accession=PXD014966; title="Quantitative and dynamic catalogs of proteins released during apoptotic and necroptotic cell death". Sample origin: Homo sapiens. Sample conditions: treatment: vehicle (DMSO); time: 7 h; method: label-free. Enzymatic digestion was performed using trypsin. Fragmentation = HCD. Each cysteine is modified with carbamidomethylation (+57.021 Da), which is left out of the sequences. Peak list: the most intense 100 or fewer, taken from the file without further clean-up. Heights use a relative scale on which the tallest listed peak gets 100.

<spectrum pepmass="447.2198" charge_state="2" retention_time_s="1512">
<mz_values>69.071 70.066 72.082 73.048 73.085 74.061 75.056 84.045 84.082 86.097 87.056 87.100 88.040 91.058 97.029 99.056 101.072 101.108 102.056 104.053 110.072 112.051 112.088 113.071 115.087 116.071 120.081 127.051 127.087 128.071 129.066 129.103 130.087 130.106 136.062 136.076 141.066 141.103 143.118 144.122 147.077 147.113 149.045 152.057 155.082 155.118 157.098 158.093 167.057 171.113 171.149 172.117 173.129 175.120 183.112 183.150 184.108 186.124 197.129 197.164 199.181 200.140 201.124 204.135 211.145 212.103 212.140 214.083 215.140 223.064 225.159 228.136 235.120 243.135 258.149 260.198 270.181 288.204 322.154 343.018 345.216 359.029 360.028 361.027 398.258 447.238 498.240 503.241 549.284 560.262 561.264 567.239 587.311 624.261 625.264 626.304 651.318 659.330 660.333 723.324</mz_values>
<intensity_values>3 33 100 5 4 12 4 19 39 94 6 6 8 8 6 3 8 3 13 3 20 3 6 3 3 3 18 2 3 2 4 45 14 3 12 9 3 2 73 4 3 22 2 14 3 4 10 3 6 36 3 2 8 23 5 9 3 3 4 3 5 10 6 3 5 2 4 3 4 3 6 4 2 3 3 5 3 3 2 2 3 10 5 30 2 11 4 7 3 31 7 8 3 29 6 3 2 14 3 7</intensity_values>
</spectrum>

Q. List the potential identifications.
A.
* GIVGGGMM[+15.9949]R (confidence 85%)
* GIVGGGM[+15.9949]MR (confidence 10%)
These differ only in where the modification sits.

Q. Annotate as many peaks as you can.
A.
- 72.082: imm. V
- 86.097: imm. L/I
- 143.118: a2
- 171.113: b2
- 560.262: y6-CH4SO
- 624.261: y6
- 175.120: y1
- 659.330: y7-CH4SO
- 567.239: y5
- 723.324: y7
- 503.241: y5-CH4SO
- 561.264: y6-CH4SO isotope
- 112.088: imm. R-NH3
- 625.264: y6 isotope
- 87.100: imm. L/I isotope
- 144.122: a2 isotope
- 73.085: imm. V isotope
- 660.333: y7-CH4SO isotope
- 270.181: b3
- 158.093: y1-NH3
- 104.053: imm. M
- 322.154: y2
- 172.117: b2 isotope

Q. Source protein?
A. Ras GTPase-activating protein-binding protein 2 (G3BP2, Q9UN86), residues 439 to 447.

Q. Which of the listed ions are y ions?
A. y1, y2, y5, y6 and y7.

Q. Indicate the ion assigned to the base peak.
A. Peak m/z 72.082 -> imm. V: the immonium ion of valine.

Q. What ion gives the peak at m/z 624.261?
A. m/z 624.261, ion y6, the last 6 residues (GGGMMR), charge 1+.